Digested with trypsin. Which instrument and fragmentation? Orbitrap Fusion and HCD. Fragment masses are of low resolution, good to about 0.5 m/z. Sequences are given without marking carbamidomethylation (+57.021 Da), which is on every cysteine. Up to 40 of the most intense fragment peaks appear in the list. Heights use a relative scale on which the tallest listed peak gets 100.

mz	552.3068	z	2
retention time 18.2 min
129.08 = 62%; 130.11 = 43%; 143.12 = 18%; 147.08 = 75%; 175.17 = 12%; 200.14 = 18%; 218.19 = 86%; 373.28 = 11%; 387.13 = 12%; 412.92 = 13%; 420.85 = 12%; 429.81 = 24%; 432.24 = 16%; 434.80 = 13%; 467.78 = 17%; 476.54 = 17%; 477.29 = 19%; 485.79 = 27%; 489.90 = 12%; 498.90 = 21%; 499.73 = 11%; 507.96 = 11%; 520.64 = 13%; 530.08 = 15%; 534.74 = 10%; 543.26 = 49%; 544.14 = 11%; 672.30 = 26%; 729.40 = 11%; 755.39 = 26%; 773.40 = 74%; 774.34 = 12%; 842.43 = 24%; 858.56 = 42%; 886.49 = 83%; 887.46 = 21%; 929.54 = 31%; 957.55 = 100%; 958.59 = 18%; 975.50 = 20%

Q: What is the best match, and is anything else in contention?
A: GLSREETIAK
Confidence: good

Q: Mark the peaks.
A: [(957.55, "b9"), (218.19, "y2"), (886.49, "b8"), (147.08, "y1"), (773.40, "b7"), (129.08, "y1-H2O"), (755.39, "b7-H2O"), (672.30, "b6"), (887.46, "b8 iso1"), (200.14, "y2-H2O"), (958.59, "b9 iso1"), (143.12, "a2"), (432.24, "y4"), (774.34, "b7 iso1")]

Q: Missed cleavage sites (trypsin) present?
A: Yes, 1; the enzyme did not cut after R4.

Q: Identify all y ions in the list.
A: y1, y2 and y4.